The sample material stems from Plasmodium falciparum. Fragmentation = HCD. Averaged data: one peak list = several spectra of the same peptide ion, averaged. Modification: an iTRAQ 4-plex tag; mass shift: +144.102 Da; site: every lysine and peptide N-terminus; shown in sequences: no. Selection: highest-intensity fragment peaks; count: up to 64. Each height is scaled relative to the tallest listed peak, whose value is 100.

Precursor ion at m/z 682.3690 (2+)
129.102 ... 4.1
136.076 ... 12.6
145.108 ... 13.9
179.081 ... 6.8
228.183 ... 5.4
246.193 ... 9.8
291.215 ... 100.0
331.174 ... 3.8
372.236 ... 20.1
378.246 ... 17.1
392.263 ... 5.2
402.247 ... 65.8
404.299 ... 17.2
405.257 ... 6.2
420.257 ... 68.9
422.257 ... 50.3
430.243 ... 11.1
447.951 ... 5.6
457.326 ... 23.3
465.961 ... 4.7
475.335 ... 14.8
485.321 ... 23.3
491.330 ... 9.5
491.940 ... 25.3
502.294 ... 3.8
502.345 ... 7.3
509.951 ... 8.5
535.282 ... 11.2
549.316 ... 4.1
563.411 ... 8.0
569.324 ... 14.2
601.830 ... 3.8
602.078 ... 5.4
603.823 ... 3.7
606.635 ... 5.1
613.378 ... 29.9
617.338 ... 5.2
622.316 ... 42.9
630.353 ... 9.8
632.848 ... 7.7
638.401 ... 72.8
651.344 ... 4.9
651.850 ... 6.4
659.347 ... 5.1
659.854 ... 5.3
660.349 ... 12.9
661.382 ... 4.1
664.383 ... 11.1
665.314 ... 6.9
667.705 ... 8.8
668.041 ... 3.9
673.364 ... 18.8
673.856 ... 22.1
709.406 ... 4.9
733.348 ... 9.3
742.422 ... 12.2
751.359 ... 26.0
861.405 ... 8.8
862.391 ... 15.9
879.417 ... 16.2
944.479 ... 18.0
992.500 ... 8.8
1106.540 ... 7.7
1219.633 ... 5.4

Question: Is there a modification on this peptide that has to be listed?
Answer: No reportable modification.

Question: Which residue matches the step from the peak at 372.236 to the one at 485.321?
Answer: Delta = 113.085; match: leucine or isoleucine (L/I) (residue mass 113.084).

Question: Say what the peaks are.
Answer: 291.22 = y1 +K; 420.26 = y2 +E; 535.28 = y3 +D; 622.32 = y4 +S; 751.36 = y5 +E; 879.42 = y6 +Q; 992.50 = y7 +L; 1106.54 = y8 +N; 372.24 = b2 +LN; 485.32 = b3 +L; 613.38 = b4 +Q; 742.42 = b5 +E; 944.48 = b7 +SD; 402.25 = y2-H2O; 733.35 = y5-H2O; 861.41 = y6-H2O; 862.39 = y6-NH3; 457.33 = a3; 673.36 = precursor-H2O^2; 673.86 = precursor-NH3^2; 145.11 = whole tag

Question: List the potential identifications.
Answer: LNLQESDEK, secure

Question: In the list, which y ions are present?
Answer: y1, y2, y3, y4, y5, y6, y7 and y8.

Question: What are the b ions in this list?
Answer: b2, b3, b4, b5 and b7.

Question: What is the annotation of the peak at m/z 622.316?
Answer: m/z 622.316 is y4: the last 4 residues (SDEK), charge 1+.